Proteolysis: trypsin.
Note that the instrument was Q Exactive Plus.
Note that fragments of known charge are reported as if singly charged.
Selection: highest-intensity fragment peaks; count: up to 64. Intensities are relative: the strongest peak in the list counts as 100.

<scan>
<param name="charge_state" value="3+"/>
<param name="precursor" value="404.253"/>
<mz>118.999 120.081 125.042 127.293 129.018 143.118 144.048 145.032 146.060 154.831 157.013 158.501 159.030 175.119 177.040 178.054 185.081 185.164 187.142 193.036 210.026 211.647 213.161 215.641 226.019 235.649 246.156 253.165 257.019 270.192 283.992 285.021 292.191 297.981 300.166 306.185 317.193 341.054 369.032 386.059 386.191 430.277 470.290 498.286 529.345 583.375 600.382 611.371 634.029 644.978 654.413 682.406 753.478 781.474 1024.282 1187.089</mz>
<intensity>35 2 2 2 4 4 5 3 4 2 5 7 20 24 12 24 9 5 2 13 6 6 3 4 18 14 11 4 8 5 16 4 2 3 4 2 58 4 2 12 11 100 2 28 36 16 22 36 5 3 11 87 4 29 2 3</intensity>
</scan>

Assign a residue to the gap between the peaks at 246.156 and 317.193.
Gap: 71.037 | Match: alanine (A) | Residue mass: 71.037

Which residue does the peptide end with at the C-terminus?
Arginine [R].

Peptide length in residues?
11 residues.

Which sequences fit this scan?
IRPMIAVLAAR
Estimated probability: 0.99

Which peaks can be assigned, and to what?
175.12: y1
246.16: y2
317.19: y3
430.28: y4
215.64: y4++
529.35: y5
600.38: y6
270.19: b2
498.29: b4
611.37: b5
306.19: b5++
682.41: b6
781.47: b7
300.17: y3-NH3
253.17: b2-NH3
470.29: a4
583.38: a5
654.41: a6
753.48: a7
185.16: internal VL-CO
213.16: internal VL

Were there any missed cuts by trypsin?
None.

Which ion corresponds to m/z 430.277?
The identity of the m/z 430.277 peak is y4: the last 4 residues (LAAR), charge 1+.